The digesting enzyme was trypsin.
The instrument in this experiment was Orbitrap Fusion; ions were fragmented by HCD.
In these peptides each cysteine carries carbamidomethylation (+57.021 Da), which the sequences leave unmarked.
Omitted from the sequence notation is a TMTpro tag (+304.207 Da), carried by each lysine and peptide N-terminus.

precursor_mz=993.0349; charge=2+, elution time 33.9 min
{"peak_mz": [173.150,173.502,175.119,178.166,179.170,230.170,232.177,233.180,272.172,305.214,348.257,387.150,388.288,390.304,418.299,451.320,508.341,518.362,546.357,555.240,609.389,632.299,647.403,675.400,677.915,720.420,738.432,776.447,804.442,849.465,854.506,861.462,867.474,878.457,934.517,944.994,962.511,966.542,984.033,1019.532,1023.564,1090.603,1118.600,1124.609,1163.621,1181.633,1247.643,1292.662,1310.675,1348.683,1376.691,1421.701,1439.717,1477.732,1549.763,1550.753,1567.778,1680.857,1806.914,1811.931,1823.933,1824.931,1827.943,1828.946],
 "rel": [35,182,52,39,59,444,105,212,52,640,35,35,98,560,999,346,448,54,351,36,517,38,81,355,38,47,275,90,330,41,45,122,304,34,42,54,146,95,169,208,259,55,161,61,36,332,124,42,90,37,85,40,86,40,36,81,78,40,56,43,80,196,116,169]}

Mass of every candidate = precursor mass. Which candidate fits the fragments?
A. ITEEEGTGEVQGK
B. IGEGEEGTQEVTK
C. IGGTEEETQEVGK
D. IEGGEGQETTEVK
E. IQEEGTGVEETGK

IQEEGTGVEETGK, labeled E. Matched b and y ions per candidate: 5 for A, 3 for B, 5 for C, 3 for D and 23 for E.

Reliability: secure
Fragment assignments: 451.320 = y(1); 508.341 = y(2); 609.389 = y(3); 738.432 = y(4); 867.474 = y(5); 966.542 = y(6); 1023.564 = y(7); 1124.609 = y(8); 1181.633 = y(9); 1310.675 = y(10); 1439.717 = y(11); 1567.778 = y(12); 418.299 = b(1); 546.357 = b(2); 675.400 = b(3); 804.442 = b(4); 861.462 = b(5); 962.511 = b(6); 1019.532 = b(7); 1118.600 = b(8); 1247.643 = b(9); 1376.691 = b(10); 1477.732 = b(11); 720.420 = y(4)-H2O; 849.465 = y(5)-H2O; 1163.621 = y(9)-H2O; 1292.662 = y(10)-H2O; 1421.701 = y(11)-H2O; 1549.763 = y(12)-H2O; 1550.753 = y(12)-NH3; 390.304 = a(1); 518.362 = a(2); 647.403 = a(3); 776.447 = a(4); 934.517 = a(6); 1090.603 = a(8); 1348.683 = a(10); 984.033 = p-H2O(2+); 387.150 = internal-QEE; 305.214 = intact tag